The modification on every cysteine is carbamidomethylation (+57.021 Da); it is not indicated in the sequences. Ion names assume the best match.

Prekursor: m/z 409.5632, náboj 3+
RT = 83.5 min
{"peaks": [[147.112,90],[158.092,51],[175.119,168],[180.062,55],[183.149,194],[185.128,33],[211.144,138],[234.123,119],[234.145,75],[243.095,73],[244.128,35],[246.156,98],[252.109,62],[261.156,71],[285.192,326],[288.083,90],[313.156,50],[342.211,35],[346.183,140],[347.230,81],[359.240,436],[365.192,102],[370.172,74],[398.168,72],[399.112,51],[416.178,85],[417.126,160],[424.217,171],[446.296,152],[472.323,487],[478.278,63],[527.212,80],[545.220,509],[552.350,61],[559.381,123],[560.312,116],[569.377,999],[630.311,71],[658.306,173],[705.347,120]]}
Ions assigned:
158.09  y1-NH3+
175.12  y1+
183.15  internal IP-CO
185.13  internal IA
211.14  internal IP
244.13  b2+
246.16  y2+
285.19  y5++
288.08  internal N[+0.9840]GD
342.21  y3-NH3+
359.24  y3+
398.17  b4-H2O+
416.18  b4+
417.13  internal N[+0.9840]GDE
472.32  y4+
527.21  b5-H2O+
545.22  b5+
552.35  y5-NH3+
569.38  y5+
630.31  a6+
658.31  b6+
Peptide matches: {"KN[+0.9840]GDEIPLIAR": "high"}
Calculated monoisotopic mass: 1225.6667 Da
Precursor error: +0.9 ppm
Matched intensity: 71%
Backbone bonds with an ion: 8 of 10
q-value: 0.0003
Precursor neutral mass: 1225.668 Da

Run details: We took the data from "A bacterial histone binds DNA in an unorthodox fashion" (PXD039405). The sample: organism: Bdellovibrio bacteriovorus; material: cells; extract: whole cell extract; method: Q Exactive, HCD, 120 min gradient. Proteolysis: trypsin. How were the ions fragmented? By HCD.